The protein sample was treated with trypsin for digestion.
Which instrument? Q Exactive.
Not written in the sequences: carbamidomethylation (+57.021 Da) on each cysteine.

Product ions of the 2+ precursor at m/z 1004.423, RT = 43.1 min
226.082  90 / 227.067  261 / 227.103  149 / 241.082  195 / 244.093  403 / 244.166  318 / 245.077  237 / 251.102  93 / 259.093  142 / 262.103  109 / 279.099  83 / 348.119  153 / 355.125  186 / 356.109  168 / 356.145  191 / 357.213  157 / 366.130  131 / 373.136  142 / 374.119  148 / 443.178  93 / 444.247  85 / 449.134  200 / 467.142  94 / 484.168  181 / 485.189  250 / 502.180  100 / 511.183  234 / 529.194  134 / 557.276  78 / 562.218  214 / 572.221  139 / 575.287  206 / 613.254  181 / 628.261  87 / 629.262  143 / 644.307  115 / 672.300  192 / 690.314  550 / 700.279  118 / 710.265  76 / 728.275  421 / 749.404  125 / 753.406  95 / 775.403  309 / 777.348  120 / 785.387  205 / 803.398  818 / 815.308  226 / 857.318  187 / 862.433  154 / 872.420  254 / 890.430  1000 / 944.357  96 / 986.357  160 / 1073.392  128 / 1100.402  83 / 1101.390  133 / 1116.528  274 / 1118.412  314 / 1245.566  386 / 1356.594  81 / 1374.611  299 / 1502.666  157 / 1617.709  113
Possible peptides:
1) KLDSMDISPEEEQDEEN: 99%
Modified residues: none
Chemical formula: C80H126N20O38S
Monoisotopic mass: 2006.8263 Da
Matched intensity: 67%
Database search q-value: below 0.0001
From protein: Ribosome-binding factor A (rbfA, A0A0B7H1K7)
Location: 109-125
Measured neutral mass: 2006.831 Da
Order not shown by the fragments: K1-D3, P9-E10, E16-N17
Fragment annotation:
  227.10 internal PE
  241.08 internal EE-H2O
  244.09 y2-H2O
  245.08 y2-NH3
  259.09 internal EE
  262.10 y2
  356.15 internal PEE
  357.21 b3
  373.14 y3-H2O
  374.12 y3-NH3
  443.18 internal SPEE
  444.25 b4
  449.13 internal DSMD
  485.19 internal PEEE
  502.18 internal EEQD
  557.28 b5-H2O
  575.29 b5
  672.30 b6-H2O
  690.31 b6
  728.28 internal PEEEQD
  775.40 a7
  785.39 b7-H2O
  803.40 b7
  862.43 a8
  872.42 b8-H2O
  890.43 b8
  1100.40 y9-H2O
  1101.39 y9-NH3
  1116.53 b10
  1118.41 y9
  1245.57 b11
  1356.59 b12-H2O
  1374.61 b12
  1502.67 b13
  1617.71 b14